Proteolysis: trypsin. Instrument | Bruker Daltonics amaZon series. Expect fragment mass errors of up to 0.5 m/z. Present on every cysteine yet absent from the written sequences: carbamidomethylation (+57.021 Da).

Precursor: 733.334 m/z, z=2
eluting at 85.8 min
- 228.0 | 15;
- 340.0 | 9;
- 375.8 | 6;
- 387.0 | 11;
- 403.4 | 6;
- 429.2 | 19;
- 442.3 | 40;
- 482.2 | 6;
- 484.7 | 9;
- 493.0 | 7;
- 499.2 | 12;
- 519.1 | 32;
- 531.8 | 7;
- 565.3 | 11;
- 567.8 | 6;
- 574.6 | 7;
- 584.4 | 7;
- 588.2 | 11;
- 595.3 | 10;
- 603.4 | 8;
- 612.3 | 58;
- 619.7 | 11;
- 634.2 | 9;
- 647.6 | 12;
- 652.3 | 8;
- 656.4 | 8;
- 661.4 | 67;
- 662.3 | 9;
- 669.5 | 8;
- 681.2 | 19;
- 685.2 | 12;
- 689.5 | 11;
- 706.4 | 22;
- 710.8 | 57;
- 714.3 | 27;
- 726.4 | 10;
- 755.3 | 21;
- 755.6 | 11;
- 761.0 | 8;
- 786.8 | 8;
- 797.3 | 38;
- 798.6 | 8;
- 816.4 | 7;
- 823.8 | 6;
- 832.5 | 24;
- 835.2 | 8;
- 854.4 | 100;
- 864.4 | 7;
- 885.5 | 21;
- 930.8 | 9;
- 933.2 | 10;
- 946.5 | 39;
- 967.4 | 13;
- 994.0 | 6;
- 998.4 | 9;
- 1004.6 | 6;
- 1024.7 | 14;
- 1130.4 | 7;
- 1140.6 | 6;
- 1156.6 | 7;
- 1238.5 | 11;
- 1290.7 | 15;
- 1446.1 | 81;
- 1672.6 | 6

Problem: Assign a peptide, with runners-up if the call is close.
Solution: NLDVGIGYDGDGDR, 99%

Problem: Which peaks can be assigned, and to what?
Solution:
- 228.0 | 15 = b2;
- 340.0 | 9 = ?;
- 375.8 | 6 = ?;
- 387.0 | 11 = ?;
- 403.4 | 6 = ?;
- 429.2 | 19 = ?;
- 442.3 | 40 = b4;
- 482.2 | 6 = b5-NH3;
- 484.7 | 9 = ?;
- 493.0 | 7 = ?;
- 499.2 | 12 = b5;
- 519.1 | 32 = y5;
- 531.8 | 7 = ?;
- 565.3 | 11 = ?;
- 567.8 | 6 = ?;
- 574.6 | 7 = ?;
- 584.4 | 7 = a6;
- 588.2 | 11 = ?;
- 595.3 | 10 = b6-NH3;
- 603.4 | 8 = ?;
- 612.3 | 58 = b6;
- 619.7 | 11 = y12^2+;
- 634.2 | 9 = y6;
- 647.6 | 12 = ?;
- 652.3 | 8 = b7-NH3;
- 656.4 | 8 = ?;
- 661.4 | 67 = ?;
- 662.3 | 9 = ?;
- 669.5 | 8 = b7;
- 681.2 | 19 = ?;
- 685.2 | 12 = ?;
- 689.5 | 11 = ?;
- 706.4 | 22 = ?;
- 710.8 | 57 = ?;
- 714.3 | 27 = ?;
- 726.4 | 10 = ?;
- 755.3 | 21 = ?;
- 755.6 | 11 = ?;
- 761.0 | 8 = ?;
- 786.8 | 8 = ?;
- 797.3 | 38 = y7;
- 798.6 | 8 = ?;
- 816.4 | 7 = ?;
- 823.8 | 6 = ?;
- 832.5 | 24 = b8;
- 835.2 | 8 = ?;
- 854.4 | 100 = y8;
- 864.4 | 7 = ?;
- 885.5 | 21 = ?;
- 930.8 | 9 = ?;
- 933.2 | 10 = ?;
- 946.5 | 39 = ?;
- 967.4 | 13 = y9;
- 994.0 | 6 = ?;
- 998.4 | 9 = ?;
- 1004.6 | 6 = b10;
- 1024.7 | 14 = ?;
- 1130.4 | 7 = ?;
- 1140.6 | 6 = ?;
- 1156.6 | 7 = ?;
- 1238.5 | 11 = y12;
- 1290.7 | 15 = ?;
- 1446.1 | 81 = ?;
- 1672.6 | 6 = ?

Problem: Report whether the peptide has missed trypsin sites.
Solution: No missed cleavages.

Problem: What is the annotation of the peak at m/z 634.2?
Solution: The m/z 634.2 peak is y6, meaning the last 6 residues (DGDGDR), charge 1+.

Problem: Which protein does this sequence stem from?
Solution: Phosphomannomutase/phosphoglucomutase (algC, A0A975BN21), residues 226 to 239.